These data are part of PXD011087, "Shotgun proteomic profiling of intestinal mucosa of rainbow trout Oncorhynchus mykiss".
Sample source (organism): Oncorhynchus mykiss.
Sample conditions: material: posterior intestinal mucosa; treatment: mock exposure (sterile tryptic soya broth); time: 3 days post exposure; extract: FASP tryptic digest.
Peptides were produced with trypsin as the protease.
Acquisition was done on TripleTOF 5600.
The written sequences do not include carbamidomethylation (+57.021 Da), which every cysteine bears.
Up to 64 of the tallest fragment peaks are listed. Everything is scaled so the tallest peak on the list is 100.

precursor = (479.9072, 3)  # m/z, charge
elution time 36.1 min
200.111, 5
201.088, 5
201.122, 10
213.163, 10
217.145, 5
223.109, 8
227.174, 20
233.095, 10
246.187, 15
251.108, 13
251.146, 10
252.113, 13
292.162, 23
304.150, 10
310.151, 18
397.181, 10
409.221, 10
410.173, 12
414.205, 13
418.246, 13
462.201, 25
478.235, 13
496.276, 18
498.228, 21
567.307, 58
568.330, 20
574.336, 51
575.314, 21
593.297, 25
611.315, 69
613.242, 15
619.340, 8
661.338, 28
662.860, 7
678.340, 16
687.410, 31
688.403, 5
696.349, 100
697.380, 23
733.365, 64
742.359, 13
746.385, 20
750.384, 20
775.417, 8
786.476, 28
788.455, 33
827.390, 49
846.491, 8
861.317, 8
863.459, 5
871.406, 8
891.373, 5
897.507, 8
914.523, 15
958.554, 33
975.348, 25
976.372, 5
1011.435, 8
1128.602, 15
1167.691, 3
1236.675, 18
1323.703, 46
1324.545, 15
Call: TAHSTIMEASYVK (almost certain, 99%)
PTMs: none
Elemental formula: C62H100N16O21S
Backbone bonds with an ion: 7 of 12
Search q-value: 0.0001
Residues whose order the peaks leave open: T1-H3, S10-K13
What each peak is:
  496.276 y4
  567.307 y5 +A
  696.349 y6 +E
  827.390 y7 +M
  414.205 y7^2+
  310.151 b3 +TAH
  397.181 b4 +S
  498.228 b5 +T
  611.315 b6 +I
  742.359 b7 +M
  871.406 b8 +E
  678.340 y6-H2O
  593.297 b6-H2O